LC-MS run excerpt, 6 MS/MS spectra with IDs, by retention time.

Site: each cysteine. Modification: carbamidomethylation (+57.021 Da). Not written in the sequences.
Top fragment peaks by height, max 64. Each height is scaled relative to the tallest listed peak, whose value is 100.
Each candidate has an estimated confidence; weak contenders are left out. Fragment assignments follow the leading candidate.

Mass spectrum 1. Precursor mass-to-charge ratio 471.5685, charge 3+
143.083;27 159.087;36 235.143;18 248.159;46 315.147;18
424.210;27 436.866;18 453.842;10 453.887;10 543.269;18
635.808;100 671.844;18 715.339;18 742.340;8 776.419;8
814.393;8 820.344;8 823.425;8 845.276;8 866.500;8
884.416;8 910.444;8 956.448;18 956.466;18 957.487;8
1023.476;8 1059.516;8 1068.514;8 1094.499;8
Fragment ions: b2 at 143.083, y2 at 248.159, y10+++ at 424.210, y10++ at 635.808, y6 at 715.339, y8 at 956.466
Peptide: AAWQIQTHNDTK, 90%
Chemical formula: C61H93N19O20; Bonds covered: 4 of 11; Precursor neutral mass: 1411.684 Da

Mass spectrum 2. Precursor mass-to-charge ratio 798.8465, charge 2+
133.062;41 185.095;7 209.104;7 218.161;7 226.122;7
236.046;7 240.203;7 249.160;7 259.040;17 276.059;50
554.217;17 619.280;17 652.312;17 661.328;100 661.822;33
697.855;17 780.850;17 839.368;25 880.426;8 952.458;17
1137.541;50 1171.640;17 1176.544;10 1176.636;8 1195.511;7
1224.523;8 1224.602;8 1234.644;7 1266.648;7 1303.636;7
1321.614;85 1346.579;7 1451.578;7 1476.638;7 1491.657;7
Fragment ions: y12-H2O++ at 652.312, y12++ at 661.328, y7 at 839.368, y8 at 952.458, y10 at 1137.541, y12-H2O at 1303.636, y12 at 1321.614
Peptide: DCPSGQLSEEEFAK, 90%
Chemical formula: C66H101N17O27S; Bonds covered: 4 of 13; Precursor neutral mass: 1595.678 Da

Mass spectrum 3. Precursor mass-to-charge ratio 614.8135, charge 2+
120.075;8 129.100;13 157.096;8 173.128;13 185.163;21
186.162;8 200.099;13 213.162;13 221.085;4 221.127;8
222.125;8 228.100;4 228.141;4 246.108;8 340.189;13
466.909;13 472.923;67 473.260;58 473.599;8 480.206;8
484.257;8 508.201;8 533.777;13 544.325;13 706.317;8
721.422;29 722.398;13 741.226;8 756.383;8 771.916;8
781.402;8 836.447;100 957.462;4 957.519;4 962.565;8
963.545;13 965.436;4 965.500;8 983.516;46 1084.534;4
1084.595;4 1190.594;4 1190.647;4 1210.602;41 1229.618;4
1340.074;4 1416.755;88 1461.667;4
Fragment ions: b3-H2O at 228.100, b3 at 246.108, a5 at 480.206, b5 at 508.201, y9-H2O++ at 533.777, y6 at 721.422, y7 at 836.447, b9-H2O at 965.436, y8-H2O at 965.500, y8 at 983.516
Peptide: SGTFDTNFLVK, 90%
Chemical formula: C56H85N13O18; Bonds covered: 3 of 10; Precursor neutral mass: 1227.612 Da

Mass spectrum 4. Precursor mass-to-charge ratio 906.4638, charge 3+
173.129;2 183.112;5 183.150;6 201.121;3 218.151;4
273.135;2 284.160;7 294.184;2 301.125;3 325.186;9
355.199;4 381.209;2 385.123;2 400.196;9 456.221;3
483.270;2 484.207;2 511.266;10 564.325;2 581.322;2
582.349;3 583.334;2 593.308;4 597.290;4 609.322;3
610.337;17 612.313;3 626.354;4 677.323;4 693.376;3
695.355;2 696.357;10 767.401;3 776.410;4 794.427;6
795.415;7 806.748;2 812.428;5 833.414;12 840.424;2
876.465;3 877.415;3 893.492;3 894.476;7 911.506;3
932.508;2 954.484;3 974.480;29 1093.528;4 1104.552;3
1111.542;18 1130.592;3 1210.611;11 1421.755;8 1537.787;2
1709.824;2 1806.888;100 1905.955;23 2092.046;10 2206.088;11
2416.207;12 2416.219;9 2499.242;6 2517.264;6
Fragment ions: a2 at 173.129, b2-H2O at 183.112, b2 at 201.121, y2 at 218.151, b3-H2O at 284.160, internal-PIN at 325.186, b4-H2O at 381.209, internal-NWV at 400.196, internal-PGDDV at 484.207, internal-PINW at 511.266, y11-NH3++ at 597.290, b6-NH3 at 609.322, internal-PINWV at 610.337, b6 at 626.354, y6 at 677.323, b7-H2O at 794.427, b7-NH3 at 795.415, b7 at 812.428, y8 at 877.415, b8-H2O at 893.492, b8-NH3 at 894.476, b8 at 911.506, y9 at 974.480, y10-H2O at 1093.528, y10 at 1111.542, y11 at 1210.611, y14 at 1537.787, y16 at 1709.824, y17 at 1806.888, y18 at 1905.955, y19 at 2092.046, y20 at 2206.088, y22 at 2416.219, y23-H2O at 2499.242, y23 at 2517.264
Peptide: VTTPINWVPGDDVIVHPTVSNEEAK, 99%
Chemical formula: C121H189N31O40; Bonds covered: 14 of 24; Precursor neutral mass: 2716.370 Da

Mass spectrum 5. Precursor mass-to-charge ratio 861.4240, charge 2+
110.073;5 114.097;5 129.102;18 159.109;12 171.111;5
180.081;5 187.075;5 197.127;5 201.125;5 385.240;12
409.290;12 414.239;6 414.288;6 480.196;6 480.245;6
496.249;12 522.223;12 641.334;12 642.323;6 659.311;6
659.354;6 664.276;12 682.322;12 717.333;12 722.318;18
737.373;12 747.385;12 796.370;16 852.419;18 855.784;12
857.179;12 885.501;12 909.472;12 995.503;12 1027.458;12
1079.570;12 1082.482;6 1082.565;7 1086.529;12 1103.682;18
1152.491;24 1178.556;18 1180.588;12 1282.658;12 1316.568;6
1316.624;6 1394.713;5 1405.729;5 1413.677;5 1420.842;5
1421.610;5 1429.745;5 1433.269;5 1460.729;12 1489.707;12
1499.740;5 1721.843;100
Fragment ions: immonium H at 110.073, y1-H2O at 129.102, a2 at 197.127, y11++ at 641.334, y5 at 659.311, b7-H2O at 682.322, y6 at 796.370, precursor-H2O++ at 852.419, b9-NH3 at 909.472, y9 at 1079.570, b11 at 1178.556, y10 at 1180.588
Peptide: (pyro)-QIDTTTGLIHDFYSK, 90%
Chemical formula: C78H116N18O26; Bonds covered: 6 of 14; Precursor neutral mass: 1720.833 Da

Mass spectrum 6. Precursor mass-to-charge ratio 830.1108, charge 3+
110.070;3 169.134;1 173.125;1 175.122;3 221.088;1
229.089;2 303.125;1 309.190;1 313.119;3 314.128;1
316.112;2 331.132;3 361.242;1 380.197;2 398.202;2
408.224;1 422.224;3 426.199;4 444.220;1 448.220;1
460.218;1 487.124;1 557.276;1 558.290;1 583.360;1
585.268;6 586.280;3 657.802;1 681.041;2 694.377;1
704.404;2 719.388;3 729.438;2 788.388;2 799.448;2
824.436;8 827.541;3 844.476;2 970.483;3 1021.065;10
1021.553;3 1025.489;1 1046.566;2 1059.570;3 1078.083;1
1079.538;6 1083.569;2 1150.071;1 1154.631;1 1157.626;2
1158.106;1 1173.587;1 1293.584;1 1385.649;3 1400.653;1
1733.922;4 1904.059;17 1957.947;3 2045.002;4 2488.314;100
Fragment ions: immonium H at 110.070, y1 at 175.122, b2 at 221.088, b4 at 448.220, y5-NH3 at 583.360, b5 at 585.268, precursor-NH3+++ at 824.436, b9 at 970.483, y19++ at 1021.065, y20++ at 1078.083, b21++ at 1079.538, y22-NH3++ at 1154.631, b22++ at 1157.626, b13 at 1385.649, y16 at 1733.922, y18 at 1904.059, precursor at 2488.314
Peptide: YGINHGLTNWSAAYAVGLLVGRR, 90%
Chemical formula: C113H174N34O30; Bonds covered: 9 of 22; Precursor neutral mass: 2487.311 Da

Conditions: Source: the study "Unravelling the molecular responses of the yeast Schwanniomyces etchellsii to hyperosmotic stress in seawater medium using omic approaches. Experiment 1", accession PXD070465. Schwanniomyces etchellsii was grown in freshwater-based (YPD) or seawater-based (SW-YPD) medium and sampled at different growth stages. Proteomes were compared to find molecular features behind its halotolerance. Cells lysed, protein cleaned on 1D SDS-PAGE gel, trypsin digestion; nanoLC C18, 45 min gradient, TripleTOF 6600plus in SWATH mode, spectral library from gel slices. The sample: organism: Schwanniomyces etchellsii; strain: CECT 11406; material: yeast cells. Peptides were generated by digestion with trypsin. These spectra were measured on TripleTOF 6600+.